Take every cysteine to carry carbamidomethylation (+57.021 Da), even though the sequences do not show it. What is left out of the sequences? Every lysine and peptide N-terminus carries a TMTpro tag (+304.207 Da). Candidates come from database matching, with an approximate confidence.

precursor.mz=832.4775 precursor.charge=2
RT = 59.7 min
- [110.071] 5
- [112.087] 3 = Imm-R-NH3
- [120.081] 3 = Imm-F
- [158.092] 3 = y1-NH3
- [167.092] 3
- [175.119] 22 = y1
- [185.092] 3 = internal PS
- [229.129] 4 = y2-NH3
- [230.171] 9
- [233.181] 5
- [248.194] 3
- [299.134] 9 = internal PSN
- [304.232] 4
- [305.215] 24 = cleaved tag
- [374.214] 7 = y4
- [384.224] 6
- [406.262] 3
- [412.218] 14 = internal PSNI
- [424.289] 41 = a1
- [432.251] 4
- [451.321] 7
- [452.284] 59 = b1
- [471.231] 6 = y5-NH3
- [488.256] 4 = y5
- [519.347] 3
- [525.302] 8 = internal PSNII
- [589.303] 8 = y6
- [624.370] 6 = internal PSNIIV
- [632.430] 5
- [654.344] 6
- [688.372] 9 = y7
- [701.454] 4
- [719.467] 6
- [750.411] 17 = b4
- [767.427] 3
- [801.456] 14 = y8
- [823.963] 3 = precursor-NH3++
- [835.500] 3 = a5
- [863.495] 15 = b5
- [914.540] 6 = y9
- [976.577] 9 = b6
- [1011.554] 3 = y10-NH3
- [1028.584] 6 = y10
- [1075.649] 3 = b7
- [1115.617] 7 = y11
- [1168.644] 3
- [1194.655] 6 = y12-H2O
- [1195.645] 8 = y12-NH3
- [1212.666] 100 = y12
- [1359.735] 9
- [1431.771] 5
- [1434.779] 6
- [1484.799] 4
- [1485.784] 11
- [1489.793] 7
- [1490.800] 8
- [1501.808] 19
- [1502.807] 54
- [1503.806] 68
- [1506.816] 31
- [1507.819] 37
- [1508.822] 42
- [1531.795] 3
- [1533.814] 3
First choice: FPSNIIVTNGAAR 0.99
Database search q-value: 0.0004
From protein: Proline and serine-rich protein 2 (PROSER2, Q86WR7)
Protein positions: 253-265
Taxon: Homo sapiens
Precursor neutral mass: 1662.940 Da
Order not shown by the fragments: G10-A12

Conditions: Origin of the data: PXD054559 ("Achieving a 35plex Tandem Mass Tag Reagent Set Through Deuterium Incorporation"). The sample under study is from Homo sapiens. The study extends TMTpro isobaric tagging to a 35-plex set by adding deuterium-containing reporter variants, normalising non-deuterated and deuterated channels as separate sub-plexes joined by a bridge channel. The approach was applied to compare protein expression between human cell lines and to a cysteine chemoproteomics experiment for compounds binding Pin1 cysteine-113. Recorded for this sample: material: cells. Digestion protease: trypsin. The spectra were recorded with HCD fragmentation.